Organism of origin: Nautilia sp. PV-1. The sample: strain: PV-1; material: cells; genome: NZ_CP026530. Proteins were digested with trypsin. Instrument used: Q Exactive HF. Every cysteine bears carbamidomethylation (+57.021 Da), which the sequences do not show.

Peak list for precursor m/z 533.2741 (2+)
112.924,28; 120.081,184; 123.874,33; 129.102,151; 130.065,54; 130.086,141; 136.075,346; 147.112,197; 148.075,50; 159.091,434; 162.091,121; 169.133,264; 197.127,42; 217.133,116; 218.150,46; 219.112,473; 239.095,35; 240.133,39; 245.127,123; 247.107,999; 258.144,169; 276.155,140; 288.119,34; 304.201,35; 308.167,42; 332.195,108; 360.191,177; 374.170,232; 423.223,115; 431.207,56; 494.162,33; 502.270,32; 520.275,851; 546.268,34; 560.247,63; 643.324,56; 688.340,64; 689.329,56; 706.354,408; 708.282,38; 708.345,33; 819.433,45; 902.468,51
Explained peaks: 120.081 (F immonium); 129.102 (y1-H2O); 130.086 (y1-NH3); 136.075 (Y immonium); 147.112 (y1); 159.091 (W immonium); 162.091 (a1); 217.133 (internal PF-CO); 219.112 (a2); 245.127 (internal PF); 247.107 (b2); 258.144 (y2-H2O); 276.155 (y2); 332.195 (a3); 360.191 (b3); 374.170 (internal PFE); 423.223 (y3); 431.207 (internal WPF); 502.270 (y4-H2O); 520.275 (y4); 546.268 (b4); 560.247 (internal WPFE); 643.324 (b5); 688.340 (y5-H2O); 689.329 (y5-NH3); 706.354 (y5); 819.433 (y6)
ID: [+26.0157]-YGIWPFEK 0.80